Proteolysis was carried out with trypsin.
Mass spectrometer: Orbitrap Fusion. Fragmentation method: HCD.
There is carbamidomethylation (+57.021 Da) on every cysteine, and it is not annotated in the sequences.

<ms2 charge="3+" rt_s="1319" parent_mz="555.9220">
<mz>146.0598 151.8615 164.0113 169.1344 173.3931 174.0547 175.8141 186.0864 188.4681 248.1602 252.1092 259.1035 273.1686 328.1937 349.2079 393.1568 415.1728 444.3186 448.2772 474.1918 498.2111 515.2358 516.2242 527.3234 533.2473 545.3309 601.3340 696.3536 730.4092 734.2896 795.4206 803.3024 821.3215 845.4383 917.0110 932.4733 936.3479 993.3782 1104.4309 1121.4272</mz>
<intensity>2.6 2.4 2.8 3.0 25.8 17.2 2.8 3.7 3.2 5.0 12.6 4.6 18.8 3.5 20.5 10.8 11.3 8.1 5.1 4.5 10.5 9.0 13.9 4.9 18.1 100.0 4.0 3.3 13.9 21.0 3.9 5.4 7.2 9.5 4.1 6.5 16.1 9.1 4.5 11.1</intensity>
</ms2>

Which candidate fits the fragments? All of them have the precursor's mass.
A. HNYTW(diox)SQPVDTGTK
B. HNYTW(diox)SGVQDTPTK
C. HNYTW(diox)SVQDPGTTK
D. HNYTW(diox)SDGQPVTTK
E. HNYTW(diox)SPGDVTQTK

Answer: D

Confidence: probable, 90%
Peak assignments: y5 at 545.3309; b5 at 734.2896; y3 at 349.2079; y5^2 at 273.1686; b7 at 936.3479; y7 at 730.4092; b4 at 516.2242; b2 at 252.1092; b3 at 415.1728; b9 at 1121.4272; b4-18 at 498.2111; y8 at 845.4383; b8 at 993.3782; b6 at 821.3215; y9 at 932.4733; y4 at 448.2772; y2 at 248.1602; y5-18 at 527.3234; int. GQ at 186.0864; y6-18^2 at 328.1937